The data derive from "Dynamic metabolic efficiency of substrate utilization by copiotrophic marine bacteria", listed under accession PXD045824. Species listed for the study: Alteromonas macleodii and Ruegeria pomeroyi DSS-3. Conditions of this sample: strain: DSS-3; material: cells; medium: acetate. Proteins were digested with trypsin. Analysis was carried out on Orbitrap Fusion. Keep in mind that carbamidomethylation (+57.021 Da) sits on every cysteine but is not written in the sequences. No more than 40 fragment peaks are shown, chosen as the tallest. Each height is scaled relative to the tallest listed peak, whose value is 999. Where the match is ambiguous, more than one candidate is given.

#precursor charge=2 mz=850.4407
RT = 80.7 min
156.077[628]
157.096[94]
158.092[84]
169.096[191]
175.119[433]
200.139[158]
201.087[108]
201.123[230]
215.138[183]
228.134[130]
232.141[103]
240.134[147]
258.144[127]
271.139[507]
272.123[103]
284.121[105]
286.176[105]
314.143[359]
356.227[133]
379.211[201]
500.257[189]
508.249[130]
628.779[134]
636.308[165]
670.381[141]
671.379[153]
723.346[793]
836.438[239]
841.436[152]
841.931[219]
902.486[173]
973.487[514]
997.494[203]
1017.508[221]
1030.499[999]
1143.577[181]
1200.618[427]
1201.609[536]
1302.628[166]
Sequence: KEELGLGHLSGAEFGR
Posterior probability: 99%
Mods: none; Elemental formula: C74H118N22O24; Calculated mass: 1698.8689 Da; Share of listed intensity explained: 56%; Bond coverage: 12 of 15; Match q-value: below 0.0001; Protein: Taurine--pyruvate aminotransferase (tpa, Q5LVM7); Species: Ruegeria pomeroyi; Order taken from the database: K1-E2, E3-L4, G11-A12
Annotation: y10+ 1030.50; y7+ 723.35; y9+ 973.49; y1+ 175.12; y12+ 1200.62; y8+ 836.44; int(LS) 201.12; parent-NH3++ 841.93; y3+ 379.21; y11+ 1143.58; y6+ 636.31; parent-H2O++ 841.44; b2-H2O+ 240.13; b6+ 670.38; y4+ 508.25; int(GLG) 228.13; b2+ 258.14; int(AE) 201.09; y2+ 232.14; y1-NH3+ 158.09